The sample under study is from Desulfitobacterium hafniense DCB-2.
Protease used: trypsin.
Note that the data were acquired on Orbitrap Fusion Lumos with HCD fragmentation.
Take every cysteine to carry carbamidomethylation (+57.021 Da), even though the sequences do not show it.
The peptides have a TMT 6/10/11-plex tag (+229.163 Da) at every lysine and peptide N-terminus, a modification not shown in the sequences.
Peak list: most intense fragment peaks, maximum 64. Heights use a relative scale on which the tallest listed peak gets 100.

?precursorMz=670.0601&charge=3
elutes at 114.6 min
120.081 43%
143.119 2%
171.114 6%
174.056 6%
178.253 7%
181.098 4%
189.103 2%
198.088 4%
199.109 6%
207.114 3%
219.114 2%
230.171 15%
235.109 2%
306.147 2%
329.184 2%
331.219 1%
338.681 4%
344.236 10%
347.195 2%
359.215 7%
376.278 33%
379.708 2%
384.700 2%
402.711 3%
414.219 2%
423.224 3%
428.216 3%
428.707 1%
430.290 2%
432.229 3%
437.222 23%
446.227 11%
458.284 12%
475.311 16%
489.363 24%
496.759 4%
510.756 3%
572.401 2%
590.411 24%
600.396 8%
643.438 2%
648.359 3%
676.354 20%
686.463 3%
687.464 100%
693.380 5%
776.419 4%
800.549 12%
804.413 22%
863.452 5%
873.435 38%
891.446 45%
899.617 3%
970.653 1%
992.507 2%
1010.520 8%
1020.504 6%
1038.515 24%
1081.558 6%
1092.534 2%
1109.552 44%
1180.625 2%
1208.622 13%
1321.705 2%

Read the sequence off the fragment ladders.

The precursor at m/z 670.0601 with charge 3+ has a neutral mass of 2007.158 Da.

Start at 19.018 (water plus a proton) and follow the y series from the C-terminus:
y1 376.278: +357.260 = K(+229.16)
y2 489.363: +113.085 = L/I
y3 590.411: +101.048 = T
y4 687.464: +97.053 = P
y5 800.549: +113.085 = L/I
y6 899.617: +99.068 = V
y7 970.653: +71.036 = A
Step from the final y ion to the whole peptide (MH+): 1037.51 = an open gap

Series: b; read from: N-terminus; start: a proton (1.007):
b1 359.215: +358.208 = E with the terminal +229.16
b2 458.284: +99.069 = V
b 676.354: +218.070 = maybe A + M(+15.99), or M + S; order not shown
b 804.413: +128.059 = Q
b 891.446: +87.033 = S
b 1038.515: +147.069 = F
b 1109.552: +71.037 = A
b 1208.622: +99.070 = V
b 1321.705: +113.083 = L/I

These steps get as far as EV[218.070]QSFAVLPTLK, leaving the gaps open. Mass does not tell L from I, so L stands for either.

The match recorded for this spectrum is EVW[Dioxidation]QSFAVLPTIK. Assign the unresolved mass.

W[Dioxidation] accounts for the 218.070 gap (calc. 218.069).
Whole peptide: calculated 2007.145 Da, measured 2007.158.

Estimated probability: 0.90
Assigned peaks: 120.081 = Imm-F, 143.119 = int. AV-CO, 171.114 = int. AV, 181.098 = int. PT-H2O, 199.109 = int. PT, 207.114 = int. SF-CO, 219.114 = int. FA, 230.171 = tag ion, 235.109 = int. SF, 306.147 = int. SFA, 331.219 = a1, 344.236 = y4++, 359.215 = b1, 376.278 = y1, 430.290 = a2, 458.284 = b2, 489.363 = y2, 572.401 = y3-H2O, 590.411 = y3, 648.359 = a3, 676.354 = b3, 687.464 = y4, 776.419 = a4, 800.549 = y5, 804.413 = b4, 863.452 = a5, 873.435 = b5-H2O, 891.446 = b5, 899.617 = y6, 970.653 = y7, 1010.520 = a6, 1020.504 = b6-H2O, 1038.515 = b6, 1081.558 = a7, 1092.534 = b7-NH3, 1109.552 = b7, 1180.625 = a8, 1208.622 = b8, 1321.705 = b9